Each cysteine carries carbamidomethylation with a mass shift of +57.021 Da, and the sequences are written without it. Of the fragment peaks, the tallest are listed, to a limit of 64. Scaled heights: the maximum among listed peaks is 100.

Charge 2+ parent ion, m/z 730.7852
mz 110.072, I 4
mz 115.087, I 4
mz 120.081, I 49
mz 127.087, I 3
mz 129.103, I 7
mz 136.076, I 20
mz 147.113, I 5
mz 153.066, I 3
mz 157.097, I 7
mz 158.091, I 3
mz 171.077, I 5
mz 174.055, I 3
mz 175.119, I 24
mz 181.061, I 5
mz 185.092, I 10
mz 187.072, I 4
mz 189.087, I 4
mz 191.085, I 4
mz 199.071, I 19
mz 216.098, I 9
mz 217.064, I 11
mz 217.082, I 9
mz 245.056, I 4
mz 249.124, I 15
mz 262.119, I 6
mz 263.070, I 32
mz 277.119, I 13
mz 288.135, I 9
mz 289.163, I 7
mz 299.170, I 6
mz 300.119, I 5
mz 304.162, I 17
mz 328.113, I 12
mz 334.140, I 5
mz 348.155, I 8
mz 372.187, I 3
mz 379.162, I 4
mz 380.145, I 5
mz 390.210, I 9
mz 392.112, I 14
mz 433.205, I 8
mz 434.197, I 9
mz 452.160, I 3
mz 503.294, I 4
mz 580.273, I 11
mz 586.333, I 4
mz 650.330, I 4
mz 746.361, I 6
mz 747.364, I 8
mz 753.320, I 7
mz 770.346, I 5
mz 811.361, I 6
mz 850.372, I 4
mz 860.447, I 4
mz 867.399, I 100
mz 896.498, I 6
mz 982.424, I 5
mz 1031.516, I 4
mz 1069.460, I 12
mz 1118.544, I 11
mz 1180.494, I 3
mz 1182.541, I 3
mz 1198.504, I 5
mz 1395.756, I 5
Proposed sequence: M(ox)DESDPW(kyn)FEER
P(correct): 0.90
Modifications: oxidation on M1 and oxidation to kynurenine on W7
Elemental formula: C61H85N15O25S
Mass error: -0.2 ppm
Explained intensity: 62%
Bond coverage: 9 of 10
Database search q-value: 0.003
Stretches of unproven order: M1-D2
What each peak is:
175.119,y1
304.162,y2
433.205,y3
580.273,y4
770.346,y5
867.399,y6
982.424,y7
1069.460,y8
1198.504,y9
263.070,b2
392.112,b3
158.091,y1-NH3
753.320,y5-NH3
850.372,y6-NH3
1180.494,y9-H2O
199.071,b2-CH4SO
245.056,b2-H2O
328.113,b3-CH4SO
189.087,int. ES-CO
217.082,int. ES
249.124,int. FE-CO
277.119,int. FE
288.135,int. PW(kyn)
300.119,int. SDP
120.081,F immonium

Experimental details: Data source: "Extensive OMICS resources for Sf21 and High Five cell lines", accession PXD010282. The study's record names Spodoptera frugiperda and Trichoplusia ni. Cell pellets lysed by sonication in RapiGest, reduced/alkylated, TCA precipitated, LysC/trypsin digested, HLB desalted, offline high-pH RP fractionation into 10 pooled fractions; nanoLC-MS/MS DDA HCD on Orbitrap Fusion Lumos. Sample details: strain: Sf21; material: cells; extract: tryptic peptides, high pH reversed-phase prefractionated; method: MaxQuant Andromeda peak list, HCD FTMS. Proteins were subjected to digestion with trypsin. Note that fragments of known charge are reported as if singly charged.